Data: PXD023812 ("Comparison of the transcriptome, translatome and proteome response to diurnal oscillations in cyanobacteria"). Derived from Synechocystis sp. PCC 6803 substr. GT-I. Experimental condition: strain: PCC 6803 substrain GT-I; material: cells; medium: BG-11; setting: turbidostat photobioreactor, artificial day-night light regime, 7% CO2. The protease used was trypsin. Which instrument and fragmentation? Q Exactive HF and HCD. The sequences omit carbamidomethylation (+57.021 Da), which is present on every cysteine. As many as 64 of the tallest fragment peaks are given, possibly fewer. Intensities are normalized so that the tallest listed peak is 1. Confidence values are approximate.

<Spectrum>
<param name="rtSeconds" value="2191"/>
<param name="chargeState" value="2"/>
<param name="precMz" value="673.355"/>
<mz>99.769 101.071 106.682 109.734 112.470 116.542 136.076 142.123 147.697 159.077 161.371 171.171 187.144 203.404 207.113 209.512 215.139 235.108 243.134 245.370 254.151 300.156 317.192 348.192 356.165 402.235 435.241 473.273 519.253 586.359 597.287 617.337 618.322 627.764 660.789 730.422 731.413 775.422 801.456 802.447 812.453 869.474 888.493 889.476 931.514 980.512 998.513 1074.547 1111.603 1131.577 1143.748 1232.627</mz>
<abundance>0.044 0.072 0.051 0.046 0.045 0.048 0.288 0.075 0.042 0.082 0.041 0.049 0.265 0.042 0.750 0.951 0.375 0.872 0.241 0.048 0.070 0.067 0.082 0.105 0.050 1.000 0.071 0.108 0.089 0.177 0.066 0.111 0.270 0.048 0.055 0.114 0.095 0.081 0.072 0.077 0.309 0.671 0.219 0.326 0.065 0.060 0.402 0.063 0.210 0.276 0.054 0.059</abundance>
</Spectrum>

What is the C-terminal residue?
Lysine (K)

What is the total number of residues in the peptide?
13 residues.

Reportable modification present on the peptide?
None to report.

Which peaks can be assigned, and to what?
- 402.24: y4
- 473.27: y5
- 586.36: y6
- 812.45: y8
- 869.47: y9
- 435.24: y9²⁺
- 998.51: y10
- 1111.60: y11
- 235.11: b2
- 348.19: b3
- 980.51: y10-H2O
- 207.11: a2
- 159.08: int(GT)
- 215.14: int(IE-CO)
- 243.13: int(IE)
- 300.16: int(IEG)
- 136.08: imm. Y

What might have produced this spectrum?
AYIEGPELAPGTK [confident, 99%]

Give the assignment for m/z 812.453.
m/z 812.453 corresponds to y8, i.e. the last 8 residues (PELAPGTK), charge 1+.

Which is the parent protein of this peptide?
Orotate phosphoribosyltransferase (pyrE, Q55574), residues 118 to 130.

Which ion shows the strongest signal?
What appears at m/z 402.235 is y4, namely the last 4 residues (PGTK), charge 1+.